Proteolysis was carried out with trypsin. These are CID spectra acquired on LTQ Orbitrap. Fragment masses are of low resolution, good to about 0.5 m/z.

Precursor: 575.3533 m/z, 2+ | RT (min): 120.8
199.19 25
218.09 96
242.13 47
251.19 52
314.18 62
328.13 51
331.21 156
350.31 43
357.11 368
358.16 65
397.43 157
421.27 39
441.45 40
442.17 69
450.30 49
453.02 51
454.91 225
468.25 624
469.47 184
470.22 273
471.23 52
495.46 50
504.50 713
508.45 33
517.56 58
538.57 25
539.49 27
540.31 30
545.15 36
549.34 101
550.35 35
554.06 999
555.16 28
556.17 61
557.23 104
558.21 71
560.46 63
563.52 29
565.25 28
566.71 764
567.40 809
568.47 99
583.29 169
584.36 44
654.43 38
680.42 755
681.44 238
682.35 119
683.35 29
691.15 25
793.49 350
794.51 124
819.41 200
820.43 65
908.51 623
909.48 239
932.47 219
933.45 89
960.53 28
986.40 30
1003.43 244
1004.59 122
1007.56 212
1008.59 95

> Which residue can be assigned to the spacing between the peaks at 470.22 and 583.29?
The step is 113.07; leucine or isoleucine (L/I) has residue mass 113.08 and matches it.

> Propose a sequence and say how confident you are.
1. LGGELLGLLHK, 98%

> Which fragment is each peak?
357.11	b4
358.16	b4 isotope
397.43	y7++
470.22	b5
471.23	b5 isotope
549.34	y5-H2O
565.25	b6-H2O
566.71	prec-H2O++
567.40	y5
568.47	y5 isotope
583.29	b6
584.36	b6 isotope
680.42	y6
681.44	y6 isotope
793.49	y7
794.51	y7 isotope
1003.43	b10
1004.59	b10 isotope